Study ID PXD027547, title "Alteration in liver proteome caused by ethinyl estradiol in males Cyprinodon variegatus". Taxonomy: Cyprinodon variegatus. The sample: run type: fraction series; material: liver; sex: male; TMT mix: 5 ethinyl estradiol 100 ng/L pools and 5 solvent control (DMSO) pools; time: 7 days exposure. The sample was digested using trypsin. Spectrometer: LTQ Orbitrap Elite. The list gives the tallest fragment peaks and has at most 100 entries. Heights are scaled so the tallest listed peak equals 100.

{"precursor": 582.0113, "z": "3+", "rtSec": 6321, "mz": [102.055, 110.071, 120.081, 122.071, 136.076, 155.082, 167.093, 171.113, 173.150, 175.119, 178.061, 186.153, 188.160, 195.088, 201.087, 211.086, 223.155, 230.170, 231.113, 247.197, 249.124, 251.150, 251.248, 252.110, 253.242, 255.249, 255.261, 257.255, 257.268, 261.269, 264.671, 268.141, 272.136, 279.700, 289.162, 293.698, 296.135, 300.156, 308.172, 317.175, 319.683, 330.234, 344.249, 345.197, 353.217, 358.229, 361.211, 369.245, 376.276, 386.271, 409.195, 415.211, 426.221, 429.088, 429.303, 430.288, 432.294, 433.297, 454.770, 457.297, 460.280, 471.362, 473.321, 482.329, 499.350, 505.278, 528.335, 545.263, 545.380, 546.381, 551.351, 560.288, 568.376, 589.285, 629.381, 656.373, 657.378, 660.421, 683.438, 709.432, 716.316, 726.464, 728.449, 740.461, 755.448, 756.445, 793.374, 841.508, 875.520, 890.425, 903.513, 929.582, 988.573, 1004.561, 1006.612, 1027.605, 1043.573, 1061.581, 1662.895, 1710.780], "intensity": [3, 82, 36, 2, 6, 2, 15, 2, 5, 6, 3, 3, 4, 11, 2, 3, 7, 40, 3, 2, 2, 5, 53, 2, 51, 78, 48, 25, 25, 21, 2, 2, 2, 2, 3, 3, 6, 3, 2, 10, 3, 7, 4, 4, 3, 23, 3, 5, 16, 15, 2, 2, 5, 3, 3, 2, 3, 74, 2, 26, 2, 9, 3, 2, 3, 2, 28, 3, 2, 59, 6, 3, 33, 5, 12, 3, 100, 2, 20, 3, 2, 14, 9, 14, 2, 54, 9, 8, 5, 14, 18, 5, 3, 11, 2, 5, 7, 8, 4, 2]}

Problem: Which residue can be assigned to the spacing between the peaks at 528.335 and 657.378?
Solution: The step is 129.043; glutamate (E) has residue mass 129.043 and matches it.

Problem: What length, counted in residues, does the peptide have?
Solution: It has 12 residues.

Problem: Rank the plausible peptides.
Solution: (tmt)-QVAEVFTGHLGK(tmt)
ID confidence: 99%

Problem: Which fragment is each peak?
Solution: 102.06 (immonium E); 110.07 (immonium H); 120.08 (immonium F); 167.09 (internal GH-CO); 171.11 (internal VA); 195.09 (internal GH); 201.09 (internal AE); 223.16 (internal HL-CO); 230.17 (whole tag); 231.11 (internal FT-H2O); 249.12 (internal FT); 251.15 (internal HL); 296.14 (internal TGH); 300.16 (internal VAE); 308.17 (internal GHL); 330.23 (a1); 358.23 (b1); 376.28 (y1); 429.30 (a2); 433.30 (y2); 457.30 (b2); 528.34 (b3); 546.38 (y3); 629.38 (a4); 656.37 (b10 2+); 657.38 (b4); 683.44 (y4); 728.45 (a5); 740.46 (y5); 756.45 (b5); 841.51 (y6); 875.52 (a6); 903.51 (b6); 988.57 (y7); 1004.56 (b7); 1043.57 (b8-H2O); 1061.58 (b8)

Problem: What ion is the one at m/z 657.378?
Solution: You are looking at b4 at m/z 657.378, which corresponds to the first 4 residues (QVAE), charge 1+.

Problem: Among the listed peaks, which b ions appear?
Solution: b1, b2, b3, b4, b5, b6, b7, b8 and b10.